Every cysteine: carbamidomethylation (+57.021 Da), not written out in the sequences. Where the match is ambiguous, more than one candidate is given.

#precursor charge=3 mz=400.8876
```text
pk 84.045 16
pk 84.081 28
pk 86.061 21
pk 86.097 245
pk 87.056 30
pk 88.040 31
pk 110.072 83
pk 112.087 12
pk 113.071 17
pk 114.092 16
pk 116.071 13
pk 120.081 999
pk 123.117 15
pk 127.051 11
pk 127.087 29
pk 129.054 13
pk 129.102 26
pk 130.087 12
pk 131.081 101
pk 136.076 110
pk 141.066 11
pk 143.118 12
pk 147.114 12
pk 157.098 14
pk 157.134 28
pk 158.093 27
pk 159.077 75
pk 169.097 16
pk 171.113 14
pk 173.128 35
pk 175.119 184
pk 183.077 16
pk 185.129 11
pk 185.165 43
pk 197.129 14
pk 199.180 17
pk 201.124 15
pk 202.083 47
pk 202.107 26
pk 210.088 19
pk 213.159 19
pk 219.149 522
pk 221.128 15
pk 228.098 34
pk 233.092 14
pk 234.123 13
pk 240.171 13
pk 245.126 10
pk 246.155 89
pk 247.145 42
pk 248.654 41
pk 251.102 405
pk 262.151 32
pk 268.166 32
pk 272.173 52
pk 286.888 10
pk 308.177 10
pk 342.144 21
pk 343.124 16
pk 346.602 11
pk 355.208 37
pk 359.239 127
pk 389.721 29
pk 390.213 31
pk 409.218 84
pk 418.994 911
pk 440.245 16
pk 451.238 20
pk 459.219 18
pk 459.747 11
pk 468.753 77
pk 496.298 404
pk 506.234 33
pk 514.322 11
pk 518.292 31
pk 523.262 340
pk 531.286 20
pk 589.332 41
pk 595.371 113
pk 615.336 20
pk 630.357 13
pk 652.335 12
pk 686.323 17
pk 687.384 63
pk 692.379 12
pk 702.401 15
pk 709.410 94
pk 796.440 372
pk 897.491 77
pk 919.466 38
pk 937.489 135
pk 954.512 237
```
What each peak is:
y1 +R	175.119
y2 +A	246.155
y3 +L	359.239
y4 +H	496.298
y4^2	248.654
y5 +V	595.371
y6 +N	709.410
y6^2	355.208
y7 +S	796.440
y8 +T	897.491
y9 +G	954.512
b2 +FV	247.145
y1-NH3	158.093
y6-NH3	692.379
y7-H2O^2	389.721
y7-NH3^2	390.213
y8-H2O^2	440.245
y9-H2O^2	468.753
y10-H2O^2	518.292
b9-H2O	937.489
a2	219.149
internal VG-CO	129.102
internal GT-CO	131.081
internal GT-H2O	141.066
internal VG	157.098
internal LA-CO	157.134
internal GT	159.077
internal LA	185.129
internal SN	202.083
Imm-L/I	86.097
Imm-N	87.056
Imm-H	110.072
Imm-R-NH3	112.087
Imm-F	120.081
Best hit: FVGTSNVHLAR
Assignment confidence: almost certain, 99%
Modifications: none; Formula: C53H85N17O15; Monoisotopic mass: 1199.6411 Da; Mass error: -0.1 ppm; Matched intensity: 60%

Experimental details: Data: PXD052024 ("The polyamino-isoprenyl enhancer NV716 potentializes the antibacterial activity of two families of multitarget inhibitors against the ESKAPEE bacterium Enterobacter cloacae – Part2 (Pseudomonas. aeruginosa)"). The sample is from Pseudomonas aeruginosa BWHPSA046. Enzyme: trypsin. The data come from Q Exactive Plus. Where isotope peaks gave a fragment's charge, it was converted to its singly charged m/z.